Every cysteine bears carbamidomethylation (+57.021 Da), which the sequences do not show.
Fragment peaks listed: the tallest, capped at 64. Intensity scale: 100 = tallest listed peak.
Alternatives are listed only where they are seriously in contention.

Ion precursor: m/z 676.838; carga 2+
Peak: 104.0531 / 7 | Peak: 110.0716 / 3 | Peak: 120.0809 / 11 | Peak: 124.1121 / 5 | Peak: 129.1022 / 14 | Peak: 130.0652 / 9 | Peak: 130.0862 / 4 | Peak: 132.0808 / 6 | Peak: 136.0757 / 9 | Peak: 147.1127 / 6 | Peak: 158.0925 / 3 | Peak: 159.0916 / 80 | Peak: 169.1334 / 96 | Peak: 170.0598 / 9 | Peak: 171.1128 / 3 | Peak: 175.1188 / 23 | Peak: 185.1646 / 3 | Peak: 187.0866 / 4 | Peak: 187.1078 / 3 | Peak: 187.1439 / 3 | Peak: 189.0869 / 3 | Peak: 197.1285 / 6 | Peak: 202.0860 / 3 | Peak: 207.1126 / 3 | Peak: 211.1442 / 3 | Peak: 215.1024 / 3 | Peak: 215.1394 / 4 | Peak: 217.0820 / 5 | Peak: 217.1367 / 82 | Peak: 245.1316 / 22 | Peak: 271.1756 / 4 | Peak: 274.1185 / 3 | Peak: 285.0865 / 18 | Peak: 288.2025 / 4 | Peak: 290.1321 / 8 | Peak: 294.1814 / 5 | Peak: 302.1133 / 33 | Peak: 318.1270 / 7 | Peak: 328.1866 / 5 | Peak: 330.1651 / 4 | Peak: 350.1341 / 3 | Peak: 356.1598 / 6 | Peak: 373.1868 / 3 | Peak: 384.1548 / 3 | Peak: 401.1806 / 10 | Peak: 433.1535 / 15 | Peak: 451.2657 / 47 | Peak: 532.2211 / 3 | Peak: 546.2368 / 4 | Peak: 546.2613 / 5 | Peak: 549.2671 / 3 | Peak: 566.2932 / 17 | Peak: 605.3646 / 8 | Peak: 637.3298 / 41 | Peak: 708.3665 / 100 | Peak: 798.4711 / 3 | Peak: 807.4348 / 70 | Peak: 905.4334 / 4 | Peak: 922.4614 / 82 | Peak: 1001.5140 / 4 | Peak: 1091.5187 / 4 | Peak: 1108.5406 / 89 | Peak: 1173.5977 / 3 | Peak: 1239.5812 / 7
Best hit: LMWDVAADYLR (prob. 0.99)
PTMs: none
Elemental formula: C62H93N15O17S
Share of listed intensity explained: 75%
Bond coverage: 10 of 10
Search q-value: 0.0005
Measured neutral mass: 1351.661 Da
Residues the ladder does not order: none
Explained peaks:
104.0531	immonium M
136.0757	immonium Y
158.0925	y1-NH3
159.0916	immonium W
171.1128	int VA
175.1188	y1
187.1078	int DV-CO
215.1024	int DV
217.1367	a2
245.1316	b2
271.1756	y2-NH3
274.1185	int WD-CO
288.2025	y2
290.1321	int MW-CO
302.1133	int WD
318.1270	int MW
350.1341	int ADY
401.1806	int WDV
433.1535	int MWD
451.2657	y3
532.2211	int MWDV
546.2368	b4
546.2613	y9-NH3^2+
549.2671	y4-NH3
566.2932	y4
637.3298	y5
708.3665	y6
807.4348	y7
905.4334	y8-NH3
922.4614	y8
1091.5187	y9-NH3
1108.5406	y9
1239.5812	y10

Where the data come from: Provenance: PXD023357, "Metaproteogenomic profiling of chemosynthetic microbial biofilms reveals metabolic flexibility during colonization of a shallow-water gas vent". The sample: organism: microbial mat metagenome (Epsilon- and Gammaproteobacteria); material: filamentous microbial biofilm; setting: shallow-water marine gas vent, about 3 m depth; extract: total protein, Laemmli buffer and urea, in-gel trypsin digest; method: label-free nanoLC-MS/MS, C18, Q Exactive HF, data-dependent acquisition. Cleaved with trypsin.